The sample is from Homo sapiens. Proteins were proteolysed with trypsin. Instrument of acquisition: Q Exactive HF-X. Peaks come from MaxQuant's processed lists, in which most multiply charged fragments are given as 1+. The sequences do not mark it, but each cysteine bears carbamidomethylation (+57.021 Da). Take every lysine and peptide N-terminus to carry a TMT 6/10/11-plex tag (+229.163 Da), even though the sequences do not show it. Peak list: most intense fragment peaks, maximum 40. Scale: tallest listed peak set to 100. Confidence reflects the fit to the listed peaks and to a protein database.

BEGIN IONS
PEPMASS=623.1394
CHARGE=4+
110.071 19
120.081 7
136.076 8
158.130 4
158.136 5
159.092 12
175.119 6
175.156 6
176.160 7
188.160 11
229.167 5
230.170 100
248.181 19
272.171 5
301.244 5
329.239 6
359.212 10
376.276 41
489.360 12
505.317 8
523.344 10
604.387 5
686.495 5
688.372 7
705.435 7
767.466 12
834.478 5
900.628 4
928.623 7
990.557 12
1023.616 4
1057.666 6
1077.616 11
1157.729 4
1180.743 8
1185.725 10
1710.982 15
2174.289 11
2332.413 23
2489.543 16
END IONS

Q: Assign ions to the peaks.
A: y1+ +K 376.276 | y2+ +E 505.317 | y3+ +V 604.387 | y4+ +T 705.435 | y5+ +E 834.478 | b1+ +V 329.239 | b2+ +K 686.495 | b4+ +LE 928.623 | b5+ +E 1057.666 | b6+ +Q 1185.725 | a1+ 301.244 | a4+ 900.628 | a6+ 1157.729 | precursor+ 2489.543 | tag ion 230.170

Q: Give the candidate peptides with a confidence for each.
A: VKLEEQLKETVEK
Confidence in the match: 99%
Not ruled out: nothing close

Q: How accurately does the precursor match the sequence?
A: Since the calculated m/z is 623.1395, the error works out to -0.1 ppm.

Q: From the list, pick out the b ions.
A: b1, b2, b4, b5 and b6.